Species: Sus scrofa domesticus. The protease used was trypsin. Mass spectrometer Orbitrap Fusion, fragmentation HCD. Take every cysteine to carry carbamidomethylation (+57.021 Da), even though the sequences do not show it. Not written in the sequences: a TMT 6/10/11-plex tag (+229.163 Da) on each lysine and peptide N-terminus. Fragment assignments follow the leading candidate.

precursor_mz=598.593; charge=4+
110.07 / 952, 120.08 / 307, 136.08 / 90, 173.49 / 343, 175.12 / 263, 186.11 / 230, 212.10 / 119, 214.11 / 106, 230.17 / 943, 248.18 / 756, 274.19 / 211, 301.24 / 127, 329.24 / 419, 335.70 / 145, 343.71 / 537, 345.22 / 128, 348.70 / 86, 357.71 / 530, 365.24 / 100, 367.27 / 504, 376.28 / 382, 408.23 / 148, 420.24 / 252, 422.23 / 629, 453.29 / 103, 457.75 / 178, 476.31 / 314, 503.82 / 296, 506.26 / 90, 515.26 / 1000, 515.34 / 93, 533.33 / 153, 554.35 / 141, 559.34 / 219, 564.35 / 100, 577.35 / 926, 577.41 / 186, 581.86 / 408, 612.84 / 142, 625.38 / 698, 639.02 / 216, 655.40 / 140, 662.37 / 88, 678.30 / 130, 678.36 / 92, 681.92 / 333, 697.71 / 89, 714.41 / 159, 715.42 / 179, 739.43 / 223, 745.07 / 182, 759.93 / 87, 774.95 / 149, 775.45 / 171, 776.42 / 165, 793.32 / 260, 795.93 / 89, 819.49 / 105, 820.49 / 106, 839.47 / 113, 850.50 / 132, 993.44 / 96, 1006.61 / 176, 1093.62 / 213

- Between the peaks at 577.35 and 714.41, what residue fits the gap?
  The interval measures 137.06 and matches histidine (H), residue mass 137.06.

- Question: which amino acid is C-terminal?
  K = lysine.

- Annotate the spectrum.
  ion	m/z
b7++	515.26
imm(H)	110.07
whole tag	230.17
b3	577.35
y8++	625.38
b5++	422.23
b4++	357.71
y2++	367.27
b1	329.24
y7++	581.86
y1	376.28
y9++	681.92
b2	476.31
imm(F)	120.08
y5++	503.82
y10++	739.43
b3-H2O	559.34
b6++	457.75
y11++ iso1	775.45
b4	714.41
y11++	774.95
a1	301.24
y12++	839.47
y4++	453.29
b7-H2O++	506.26
b4-H2O++	348.70

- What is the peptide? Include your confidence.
  VFTHEADLSGVTGDKK
Reliability: 0.99